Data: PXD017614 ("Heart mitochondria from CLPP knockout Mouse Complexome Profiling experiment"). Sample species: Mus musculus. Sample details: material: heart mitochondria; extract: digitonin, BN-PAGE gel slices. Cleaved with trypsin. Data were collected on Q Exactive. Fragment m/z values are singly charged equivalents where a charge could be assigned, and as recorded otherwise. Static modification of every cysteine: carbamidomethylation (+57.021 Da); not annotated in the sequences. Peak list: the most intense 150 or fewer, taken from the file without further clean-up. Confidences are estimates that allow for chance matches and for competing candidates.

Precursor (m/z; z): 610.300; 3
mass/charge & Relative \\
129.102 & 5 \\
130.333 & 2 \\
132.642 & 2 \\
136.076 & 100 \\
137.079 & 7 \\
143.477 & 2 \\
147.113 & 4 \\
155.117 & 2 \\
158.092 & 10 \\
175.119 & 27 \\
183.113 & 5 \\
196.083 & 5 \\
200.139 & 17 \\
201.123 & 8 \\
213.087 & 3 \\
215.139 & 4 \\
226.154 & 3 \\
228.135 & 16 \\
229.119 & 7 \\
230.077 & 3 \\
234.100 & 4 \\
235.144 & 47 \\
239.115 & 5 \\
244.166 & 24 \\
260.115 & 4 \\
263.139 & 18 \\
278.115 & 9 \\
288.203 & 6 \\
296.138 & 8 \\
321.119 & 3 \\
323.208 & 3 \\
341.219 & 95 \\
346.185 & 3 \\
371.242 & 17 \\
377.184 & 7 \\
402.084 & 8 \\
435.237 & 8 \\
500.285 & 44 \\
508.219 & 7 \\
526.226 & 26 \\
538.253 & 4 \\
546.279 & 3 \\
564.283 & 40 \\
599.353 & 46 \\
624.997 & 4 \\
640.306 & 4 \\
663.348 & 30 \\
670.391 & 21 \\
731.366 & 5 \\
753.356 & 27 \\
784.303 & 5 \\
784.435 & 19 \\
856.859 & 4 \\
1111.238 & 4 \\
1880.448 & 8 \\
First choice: GTHTEINLDNAVEM[Oxidation]IR
Est. probability: 0.99
Mods: oxidation on M14; Calculated mass: 1827.8785 Da; Intensity explained: 55%; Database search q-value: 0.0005; Source protein: NAD(P) transhydrogenase, mitochondrial (Nnt, Q61941); Neutral mass: 1827.878 Da; Residues the ladder does not order: G1-H3, T4-E5, I6-N7, L8-A11
Assigned peaks:
- 158.09: y1-NH3
- 175.12: y1
- 288.20: y2
- 296.14: b3
- 341.22: INL internal
- 371.24: y3-CH4SO
- 377.18: b7 2+
- 435.24: y3
- 500.29: y4-CH4SO
- 508.22: b5-H2O
- 526.23: b5
- 546.28: y4-H2O
- 564.28: y4
- 599.35: y5-CH4SO
- 663.35: y5
- 670.39: y6-CH4SO
- 753.36: b7
- 784.44: y7-CH4SO